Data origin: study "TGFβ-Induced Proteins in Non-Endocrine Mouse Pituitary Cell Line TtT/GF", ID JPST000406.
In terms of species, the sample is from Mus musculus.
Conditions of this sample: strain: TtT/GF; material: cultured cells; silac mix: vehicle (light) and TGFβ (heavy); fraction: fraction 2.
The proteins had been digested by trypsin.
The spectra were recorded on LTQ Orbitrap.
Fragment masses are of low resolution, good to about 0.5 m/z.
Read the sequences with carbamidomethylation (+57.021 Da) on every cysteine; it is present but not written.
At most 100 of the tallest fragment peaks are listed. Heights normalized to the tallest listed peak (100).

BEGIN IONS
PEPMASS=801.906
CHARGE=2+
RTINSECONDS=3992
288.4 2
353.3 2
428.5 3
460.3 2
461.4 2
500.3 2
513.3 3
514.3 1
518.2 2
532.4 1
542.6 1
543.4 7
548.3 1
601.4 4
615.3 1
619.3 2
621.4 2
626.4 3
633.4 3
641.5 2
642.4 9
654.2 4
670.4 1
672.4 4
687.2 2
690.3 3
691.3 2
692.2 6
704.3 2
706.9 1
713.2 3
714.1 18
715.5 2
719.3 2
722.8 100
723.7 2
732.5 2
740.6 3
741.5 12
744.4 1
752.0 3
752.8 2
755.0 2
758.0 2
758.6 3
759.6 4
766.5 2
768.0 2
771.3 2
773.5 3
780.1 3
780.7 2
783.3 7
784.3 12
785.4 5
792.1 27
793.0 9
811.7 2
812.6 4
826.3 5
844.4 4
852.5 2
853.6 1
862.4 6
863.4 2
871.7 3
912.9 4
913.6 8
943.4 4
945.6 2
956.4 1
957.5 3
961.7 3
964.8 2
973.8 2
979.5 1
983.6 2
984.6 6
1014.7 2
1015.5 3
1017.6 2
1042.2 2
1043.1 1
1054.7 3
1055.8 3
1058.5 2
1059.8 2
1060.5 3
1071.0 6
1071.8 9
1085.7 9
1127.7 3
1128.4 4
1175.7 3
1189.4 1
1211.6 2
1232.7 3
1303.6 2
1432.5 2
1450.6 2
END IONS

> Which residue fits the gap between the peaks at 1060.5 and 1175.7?
gap=115.2; residue=aspartate (D); residue mass=115.0

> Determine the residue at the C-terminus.
Lysine, i.e. K.

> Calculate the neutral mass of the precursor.
Evaluating 2 × (m/z − 1.00728) gives 1601.797 Da.

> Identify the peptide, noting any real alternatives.
SAPDFTATAVVDGAFK(+6.02), near certain, 99%

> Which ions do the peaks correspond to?
722.8 -> y14^2, 714.1 -> y14-H2O^2, 741.5 -> y7, 642.4 -> y6, 1085.7 -> y11, 913.6 -> y9, 543.4 -> y5, 862.4 -> b9, 984.6 -> y10, 812.6 -> y8, 672.4 -> b7-H2O, 844.4 -> b9-H2O, 601.4 -> b6-H2O, 773.5 -> b8-H2O, 1060.5 -> b11, 690.3 -> b7, 428.5 -> y4, 961.7 -> b10, 758.6 -> y15^2, 1175.7 -> b12, 518.2 -> b5, 691.3 -> b7 iso1, 863.4 -> b9 iso1

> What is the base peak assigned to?
m/z 722.8, ion y14^2, the last 14 residues (PDFTATAVVDGAFK), charge 2+.

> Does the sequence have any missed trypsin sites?
There are none.

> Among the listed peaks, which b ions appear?
b5, b7, b9, b10, b11 and b12.

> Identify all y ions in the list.
y4, y5, y6, y7, y8, y9, y10, y11, y14 and y15.